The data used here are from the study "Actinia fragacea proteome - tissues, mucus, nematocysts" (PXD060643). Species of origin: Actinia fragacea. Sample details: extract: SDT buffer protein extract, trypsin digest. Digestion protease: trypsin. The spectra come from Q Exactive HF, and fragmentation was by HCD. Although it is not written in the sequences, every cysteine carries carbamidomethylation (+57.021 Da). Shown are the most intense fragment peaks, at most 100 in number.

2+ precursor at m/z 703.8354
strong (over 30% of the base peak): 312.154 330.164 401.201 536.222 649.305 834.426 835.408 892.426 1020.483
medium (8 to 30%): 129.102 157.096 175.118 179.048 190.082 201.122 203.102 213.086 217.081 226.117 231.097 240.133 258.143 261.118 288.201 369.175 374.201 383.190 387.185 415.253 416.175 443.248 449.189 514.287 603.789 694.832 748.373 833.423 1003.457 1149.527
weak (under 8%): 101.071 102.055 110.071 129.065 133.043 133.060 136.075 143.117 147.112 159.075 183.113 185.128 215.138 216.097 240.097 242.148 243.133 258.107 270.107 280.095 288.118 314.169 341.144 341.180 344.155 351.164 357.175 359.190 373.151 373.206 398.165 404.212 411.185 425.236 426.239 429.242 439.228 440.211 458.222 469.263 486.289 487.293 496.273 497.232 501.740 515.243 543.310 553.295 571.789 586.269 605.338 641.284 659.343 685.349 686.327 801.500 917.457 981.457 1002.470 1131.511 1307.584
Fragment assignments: 175.118 = y1 +R, 449.189 = y3 +CN, 536.222 = y4 +S, 649.305 = y5 +L, 748.373 = y6 +V, 835.408 = y7 +S, 892.426 = y8 +G, 1020.483 = y9 +Q, 1149.527 = y10 +E, 1307.584 = y12 +GT, 157.096 = b2 +VG, 258.143 = b3 +T, 387.185 = b4 +E, 515.243 = b5 +Q, 1002.470 = y9-18, 1003.457 = y9-17, 501.740 = y9-18^2, 1131.511 = y10-18, 240.133 = b3-18, 369.175 = b4-18, 497.232 = b5-18, 641.284 = b7-18, 129.102 = a2, 359.190 = a4, 694.832 = p-18^2, 159.075 = internal-GT, 183.113 = internal-LS-18, 201.122 = internal-LS, 203.102 = internal-TE-28, 213.086 = internal-TE-18, 231.097 = internal-TE, 240.097 = internal-EQ-18, 258.107 = internal-EQ, 270.107 = internal-GTE-18, 288.118 = internal-GTE, 416.175 = internal-GTEQ, 101.071 = Q immonium, 102.055 = E immonium, 133.043 = C(cam) immonium
Best hit: VGTEQGSVLSCNR (prob. 99%)
Calculated mass: 1405.6620 Da | Precursor mass error: -4.1 ppm | Explained intensity: 49% | Bond coverage: 11 of 12 | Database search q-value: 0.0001 | Source protein: Dynein intermediate chain 3, ciliary-like (LOC116288714, A0A6P8HFM6) | Residues: 332-344 | Observed mass: 1405.656 Da | Termini: one end was not made by the enzyme | Order not shown by the fragments: C11-N12